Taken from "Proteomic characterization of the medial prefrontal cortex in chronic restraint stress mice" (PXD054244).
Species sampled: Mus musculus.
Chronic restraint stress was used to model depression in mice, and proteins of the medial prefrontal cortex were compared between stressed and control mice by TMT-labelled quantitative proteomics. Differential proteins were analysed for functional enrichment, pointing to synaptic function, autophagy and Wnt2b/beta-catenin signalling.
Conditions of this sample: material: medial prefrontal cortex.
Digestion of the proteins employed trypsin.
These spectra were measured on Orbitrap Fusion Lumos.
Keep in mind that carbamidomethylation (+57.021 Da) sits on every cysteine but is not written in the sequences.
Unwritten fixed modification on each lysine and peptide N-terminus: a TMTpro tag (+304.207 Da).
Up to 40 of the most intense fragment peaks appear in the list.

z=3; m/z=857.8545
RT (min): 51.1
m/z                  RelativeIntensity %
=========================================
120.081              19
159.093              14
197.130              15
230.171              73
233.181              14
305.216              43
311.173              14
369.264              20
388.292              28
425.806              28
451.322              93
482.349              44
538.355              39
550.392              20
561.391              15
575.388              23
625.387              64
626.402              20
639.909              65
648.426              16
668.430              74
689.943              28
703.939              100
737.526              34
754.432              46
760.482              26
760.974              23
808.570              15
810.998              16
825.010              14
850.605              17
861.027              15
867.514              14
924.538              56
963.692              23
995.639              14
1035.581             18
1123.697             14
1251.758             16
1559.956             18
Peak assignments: 451.32 [y1], 538.36 [y2], 625.39 [y3], 754.43 [y4], 867.51 [y5], 924.54 [y6], 737.53 [b1], 369.26 [b1++], 850.61 [b2], 425.81 [b2++], 963.69 [b3], 482.35 [b3++], 575.39 [b4++], 639.91 [b5++], 703.94 [b6++], 760.48 [b7++], 159.09 [imm. W], 305.22 [tag ion]
ID: KLLWEQLQGLESSK
Confidence in the match: near certain, 99%
PTMs: only the fixed ones; Chemical formula: C99[13C]21H198N22[15N]6O32; Calculated mass: 2570.5254 Da; Error: +6.3 ppm; Explained intensity: 60%; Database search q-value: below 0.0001; From protein: GRIP1-associated protein 1 (Gripap1, Q8VD04); Location: 200-213; Organism: Mus musculus; Order not shown by the fragments: none